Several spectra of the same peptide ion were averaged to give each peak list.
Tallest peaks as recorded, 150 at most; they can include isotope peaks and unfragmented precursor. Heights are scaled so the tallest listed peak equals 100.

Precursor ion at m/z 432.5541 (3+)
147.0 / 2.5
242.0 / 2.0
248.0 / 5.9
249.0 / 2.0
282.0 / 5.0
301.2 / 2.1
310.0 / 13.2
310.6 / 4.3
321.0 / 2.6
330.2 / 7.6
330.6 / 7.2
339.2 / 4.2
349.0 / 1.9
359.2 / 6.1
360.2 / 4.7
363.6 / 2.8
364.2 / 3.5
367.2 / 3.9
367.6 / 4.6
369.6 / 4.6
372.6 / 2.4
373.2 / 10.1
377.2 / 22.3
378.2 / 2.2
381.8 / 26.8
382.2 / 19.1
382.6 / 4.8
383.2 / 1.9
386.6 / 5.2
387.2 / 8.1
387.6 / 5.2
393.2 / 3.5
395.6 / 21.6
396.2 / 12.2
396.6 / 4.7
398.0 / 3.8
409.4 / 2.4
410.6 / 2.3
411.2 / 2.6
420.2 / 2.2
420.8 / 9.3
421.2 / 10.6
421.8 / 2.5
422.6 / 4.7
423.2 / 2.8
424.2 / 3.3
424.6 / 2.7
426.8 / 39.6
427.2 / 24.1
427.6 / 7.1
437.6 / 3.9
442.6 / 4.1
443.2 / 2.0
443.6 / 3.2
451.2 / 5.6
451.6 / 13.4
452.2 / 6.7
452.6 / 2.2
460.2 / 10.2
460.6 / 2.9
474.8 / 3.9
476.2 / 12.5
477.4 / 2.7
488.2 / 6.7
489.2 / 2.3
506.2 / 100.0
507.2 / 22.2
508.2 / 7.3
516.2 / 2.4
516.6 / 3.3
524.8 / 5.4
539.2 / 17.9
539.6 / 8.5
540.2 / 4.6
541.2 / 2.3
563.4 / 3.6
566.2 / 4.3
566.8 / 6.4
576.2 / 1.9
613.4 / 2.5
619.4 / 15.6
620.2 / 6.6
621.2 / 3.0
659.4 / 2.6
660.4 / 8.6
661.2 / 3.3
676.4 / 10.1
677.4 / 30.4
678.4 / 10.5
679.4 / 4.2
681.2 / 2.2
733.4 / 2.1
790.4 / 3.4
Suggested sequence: KAFESNIEETK (prob. 99%)
PTMs: none
Backbone bonds with an ion: 5 of 10
Protein: Apolipoprotein A-Ia (apoa1a, O42363)
Location: 170-180
Species: Danio rerio
Peak annotations: y_3 (377.2), y_4 (506.2), y_5 (619.4), y_5++ (310.0), y_6 (733.4), b_4 (476.2), b_6 (677.4), b_7 (790.4), b_7++ (395.6), b_8++ (460.2), y_4-H2O (488.2), b_7-NH3++ or b_7-H2O++ (387.2), precursor-H2O+++ (426.8), y_3 M+1 (378.2), b_4 M+1 (477.4), y_4 M+1 (507.2), b_6 M+1 (678.4)

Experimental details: Origin (species): Danio rerio. Precursor fragmentation: CID. Fragments were measured at unit resolution, so match them within 0.5 m/z.